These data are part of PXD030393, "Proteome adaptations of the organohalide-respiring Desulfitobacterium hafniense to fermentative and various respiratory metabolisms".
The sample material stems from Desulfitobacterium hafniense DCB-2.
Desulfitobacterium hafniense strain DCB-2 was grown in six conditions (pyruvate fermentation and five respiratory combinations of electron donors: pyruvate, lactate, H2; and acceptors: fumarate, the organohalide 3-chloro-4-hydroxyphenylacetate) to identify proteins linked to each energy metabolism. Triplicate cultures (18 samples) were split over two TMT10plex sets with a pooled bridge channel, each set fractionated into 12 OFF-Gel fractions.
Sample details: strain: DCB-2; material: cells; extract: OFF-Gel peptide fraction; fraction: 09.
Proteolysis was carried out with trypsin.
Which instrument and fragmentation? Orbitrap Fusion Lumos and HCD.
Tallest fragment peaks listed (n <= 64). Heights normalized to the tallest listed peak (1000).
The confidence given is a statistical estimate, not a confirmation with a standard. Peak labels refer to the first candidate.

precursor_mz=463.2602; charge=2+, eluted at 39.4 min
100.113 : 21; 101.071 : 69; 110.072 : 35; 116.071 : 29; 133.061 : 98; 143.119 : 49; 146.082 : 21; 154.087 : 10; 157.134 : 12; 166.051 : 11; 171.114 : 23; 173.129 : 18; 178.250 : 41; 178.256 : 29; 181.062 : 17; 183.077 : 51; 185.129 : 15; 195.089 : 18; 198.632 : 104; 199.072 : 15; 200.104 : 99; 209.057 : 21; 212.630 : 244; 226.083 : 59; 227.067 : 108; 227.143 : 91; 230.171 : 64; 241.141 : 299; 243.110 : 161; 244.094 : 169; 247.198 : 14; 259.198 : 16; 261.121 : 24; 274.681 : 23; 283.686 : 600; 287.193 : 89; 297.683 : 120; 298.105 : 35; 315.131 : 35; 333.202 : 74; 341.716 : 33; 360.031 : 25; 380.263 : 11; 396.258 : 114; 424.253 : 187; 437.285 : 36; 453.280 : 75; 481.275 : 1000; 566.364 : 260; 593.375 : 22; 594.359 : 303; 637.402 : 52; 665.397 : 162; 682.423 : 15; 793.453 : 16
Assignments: 133.061 is y1; 261.121 is y2; 287.193 is b1; 424.253 is b2; 481.275 is b3; 594.359 is b4; 297.683 is b4++; 665.397 is b5; 333.202 is b5++; 793.453 is b6; 243.110 is y2-H2O; 244.094 is y2-NH3; 315.131 is y3-NH3; 259.198 is a1; 396.258 is a2; 453.280 is a3; 566.364 is a4; 637.402 is a5; 143.119 is internal GI-CO; 157.134 is internal IA-CO; 171.114 is internal GI; 185.129 is internal IA; 195.089 is internal HG; 200.104 is internal AQ; 101.071 is Imm-Q; 110.072 is Imm-H; 230.171 is intact tag
Ranked matches:
- (tmt)-GHGIAQN (confidence 99%)
Modifications: a TMT 6/10/11-plex tag on the N-terminus
Elemental formula: C36[13C]4H65N12[15N]O12
Theoretical neutral mass: 924.4980 Da
Precursor error: +8.4 ppm
Intensity explained: 63%
Protein: Formate dehydrogenase (Dhaf_1509, B8FP36)
Protein positions: 87-93
Species: Desulfitobacterium hafniense
Precursor neutral mass: 924.506 Da
Specificity: one end was not made by the enzyme
Stretches of unproven order: none